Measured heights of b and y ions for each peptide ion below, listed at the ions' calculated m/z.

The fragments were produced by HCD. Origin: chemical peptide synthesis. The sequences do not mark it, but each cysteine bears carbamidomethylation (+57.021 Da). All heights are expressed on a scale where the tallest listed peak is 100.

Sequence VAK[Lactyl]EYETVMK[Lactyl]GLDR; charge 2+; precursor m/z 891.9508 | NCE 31
(171.113; 11) = b2
(175.119; 99) = y1
(290.146; 20) = y2
(371.229; 82) = b3
(403.230; 4) = y3
(460.251; 79) = y4
(496.266; 8) = y8++
(500.271; 26) = b4
(660.367; 18) = y5
(663.335; 8) = b5
(791.408; 100) = y6
(806.898; 6) = y12++
(842.417; 7) = y13++
(890.476; 24) = y7
(893.425; 3) = b7
(991.524; 36) = y8
(1120.567; 58) = y9
(1283.630; 91) = y10
(1412.673; 37) = y11

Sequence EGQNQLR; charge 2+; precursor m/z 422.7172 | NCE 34
(175.119; 26) = y1
(187.071; 13) = b2
(288.203; 1) = y2
(329.685; 4) = y5++
(416.262; 1) = y3
(530.305; 1) = y4
(658.363; 100) = y5
(715.385; 1) = y6

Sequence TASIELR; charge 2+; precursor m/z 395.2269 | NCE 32
(173.092; 34) = b2
(175.119; 11) = y1
(260.124; 4) = b3
(265.668; 1) = y4++
(288.203; 17) = y2
(309.184; 2) = y5++
(344.703; 1) = y6++
(373.208; 1) = b4
(417.246; 23) = y3
(502.251; 1) = b5
(530.330; 15) = y4
(617.362; 100) = y5
(688.399; 13) = y6

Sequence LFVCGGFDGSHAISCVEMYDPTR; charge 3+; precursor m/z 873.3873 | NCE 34
(175.119; 40) = y1
(261.160; 80) = b2
(360.228; 7) = b3
(373.219; 100) = y3
(488.246; 11) = y4
(651.310; 14) = y5
(782.350; 15) = y6
(911.393; 24) = y7
(1010.461; 10) = y8
(1049.952; 17) = y19++
(1129.967; 15) = y20++
(1170.492; 19) = y9
(1179.501; 14) = y21++
(1257.524; 38) = y10
(1370.608; 31) = y11
(1441.645; 33) = y12

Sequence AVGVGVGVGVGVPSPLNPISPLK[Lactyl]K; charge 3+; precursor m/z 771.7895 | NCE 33
(147.113; 10) = y1
(171.113; 4) = b2
(228.134; 16) = b3
(327.203; 68) = b4
(384.224; 100) = b5
(483.293; 35) = b6
(540.314; 4) = b7
(541.334; 9) = y9++
(557.366; 7) = y4
(639.382; 5) = b8
(1048.615; 4) = b13
(1617.957; 7) = y15

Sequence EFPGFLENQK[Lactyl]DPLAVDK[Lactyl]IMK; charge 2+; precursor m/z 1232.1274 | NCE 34
(147.113; 19) = y1
(277.118; 10) = b2
(278.153; 33) = y2
(391.237; 15) = y3
(431.193; 8) = b4
(578.261; 4) = b5
(591.353; 39) = y4
(691.345; 5) = b6
(706.380; 43) = y5
(805.449; 28) = y6
(820.388; 4) = b7
(876.486; 33) = y7
(989.570; 7) = y8
(1086.623; 100) = y9
(1201.650; 28) = y10
(1401.766; 18) = y11
(1529.824; 4) = y12
(1643.867; 10) = y13
(1772.910; 5) = y14
(1885.994; 4) = y15

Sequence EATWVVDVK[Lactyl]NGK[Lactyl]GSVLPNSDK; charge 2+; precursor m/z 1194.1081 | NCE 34
(147.113; 6) = y1
(201.087; 3) = b2
(262.140; 4) = y2
(302.135; 9) = b3
(349.172; 13) = y3
(463.215; 6) = y4
(488.214; 7) = b4
(560.267; 100) = y5
(587.282; 5) = b5
(673.352; 28) = y6
(686.351; 4) = b6
(772.420; 4) = y7
(859.452; 4) = y8
(916.473; 14) = y9
(1116.589; 3) = y10
(1173.611; 8) = y11
(1287.654; 8) = y12
(1487.770; 9) = y13
(1586.838; 4) = y14
(1701.865; 6) = y15
(1800.934; 4) = y16